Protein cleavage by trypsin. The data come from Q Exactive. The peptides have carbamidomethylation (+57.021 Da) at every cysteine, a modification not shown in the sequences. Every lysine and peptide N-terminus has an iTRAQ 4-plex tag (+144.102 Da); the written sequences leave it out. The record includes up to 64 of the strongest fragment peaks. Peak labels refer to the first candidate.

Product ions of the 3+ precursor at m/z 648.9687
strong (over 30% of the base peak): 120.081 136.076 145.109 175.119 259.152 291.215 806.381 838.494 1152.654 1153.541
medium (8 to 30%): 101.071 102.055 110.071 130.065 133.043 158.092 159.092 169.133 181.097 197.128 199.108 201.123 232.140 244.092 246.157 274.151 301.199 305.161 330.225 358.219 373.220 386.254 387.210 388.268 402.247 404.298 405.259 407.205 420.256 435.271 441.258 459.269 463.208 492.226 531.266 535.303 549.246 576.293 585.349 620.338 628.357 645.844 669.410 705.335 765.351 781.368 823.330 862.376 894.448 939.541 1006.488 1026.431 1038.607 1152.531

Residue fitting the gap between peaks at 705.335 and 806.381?
Between the peaks lies a gap of 101.046, matching threonine (T), for which the residue mass is 101.048.

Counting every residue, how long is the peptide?
16 residues.

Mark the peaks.
* 175.12 = y1 +R
* 463.21 = y3 +CQ
* 576.29 = y4 +I
* 705.34 = y5 +E
* 806.38 = y6 +T
* 492.23 = b3 +MTN(+0.98)
* 549.25 = b4 +G
* 1026.43 = b9
* 158.09 = y1-NH3
* 244.09 = internal-GAD
* 101.07 = immonium Q
* 102.06 = immonium E
* 120.08 = immonium F
* 133.04 = immonium C(cam)
* 145.11 = cleaved tag

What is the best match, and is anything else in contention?
MTN(+0.98)GFSGADLTEICQR
Estimated probability: 95%

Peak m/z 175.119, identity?
That peak, m/z 175.119, is y1: the last residue (R), charge 1+.